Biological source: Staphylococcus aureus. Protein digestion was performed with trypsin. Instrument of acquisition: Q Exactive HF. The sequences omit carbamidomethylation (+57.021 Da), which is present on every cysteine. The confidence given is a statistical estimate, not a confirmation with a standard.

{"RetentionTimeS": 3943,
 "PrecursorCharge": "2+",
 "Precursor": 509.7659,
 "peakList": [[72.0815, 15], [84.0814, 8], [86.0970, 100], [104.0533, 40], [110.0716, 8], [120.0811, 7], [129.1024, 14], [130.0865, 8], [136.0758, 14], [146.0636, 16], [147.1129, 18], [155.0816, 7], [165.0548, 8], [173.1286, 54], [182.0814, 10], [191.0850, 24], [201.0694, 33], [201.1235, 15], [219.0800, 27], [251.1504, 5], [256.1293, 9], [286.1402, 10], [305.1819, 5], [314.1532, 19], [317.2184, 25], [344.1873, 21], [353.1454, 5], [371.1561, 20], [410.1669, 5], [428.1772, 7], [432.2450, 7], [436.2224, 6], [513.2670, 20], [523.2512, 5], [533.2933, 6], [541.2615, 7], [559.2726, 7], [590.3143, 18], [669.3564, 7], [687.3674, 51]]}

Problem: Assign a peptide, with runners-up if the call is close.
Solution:
1. MSLPGTDGLK (99%)

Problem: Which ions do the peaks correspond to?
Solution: 84.0814 K-NH3 immonium, 86.0970 L/I immonium, 104.0533 M immonium, 129.1024 y1-H2O, 130.0865 y1-NH3, 147.1129 y1, 155.0816 int. PG, 173.1286 int. SL-CO, 191.0850 a2, 201.0694 b2-H2O, 201.1235 int. SL, 219.0800 b2, 256.1293 int. PGT, 286.1402 int. DGL, 314.1532 b3-H2O, 317.2184 y3, 344.1873 y7++, 371.1561 int. PGTD, 428.1772 int. PGTDG, 432.2450 y4, 533.2933 y5, 541.2615 int. PGTDGL, 590.3143 y6, 669.3564 y7-H2O, 687.3674 y7

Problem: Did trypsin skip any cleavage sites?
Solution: Zero missed sites.